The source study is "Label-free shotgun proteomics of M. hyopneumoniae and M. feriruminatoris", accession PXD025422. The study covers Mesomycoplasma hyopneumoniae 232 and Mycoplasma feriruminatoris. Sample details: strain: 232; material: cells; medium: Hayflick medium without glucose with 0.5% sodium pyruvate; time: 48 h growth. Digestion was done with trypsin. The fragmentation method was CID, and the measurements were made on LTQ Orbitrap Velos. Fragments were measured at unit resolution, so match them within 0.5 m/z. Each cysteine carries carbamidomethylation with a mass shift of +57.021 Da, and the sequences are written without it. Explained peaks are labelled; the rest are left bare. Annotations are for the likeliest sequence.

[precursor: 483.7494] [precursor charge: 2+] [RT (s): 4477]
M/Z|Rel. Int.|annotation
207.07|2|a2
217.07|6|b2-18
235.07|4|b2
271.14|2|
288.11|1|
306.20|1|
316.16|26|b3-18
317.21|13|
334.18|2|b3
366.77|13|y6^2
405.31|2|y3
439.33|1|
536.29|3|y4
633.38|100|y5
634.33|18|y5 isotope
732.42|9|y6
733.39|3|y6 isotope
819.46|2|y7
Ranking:
1) FSVPMVMR (prob. 0.99)
Molecular formula: C43H71N11O10S2; Share of listed intensity explained: 91%; Backbone bonds with an ion: 5 of 7; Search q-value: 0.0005; Source protein: Pyruvate dehydrogenase (Lipoamide) e1-beta chain (pdhB, Q601D8); Position in protein: 114-121; Measured neutral mass: 965.484 Da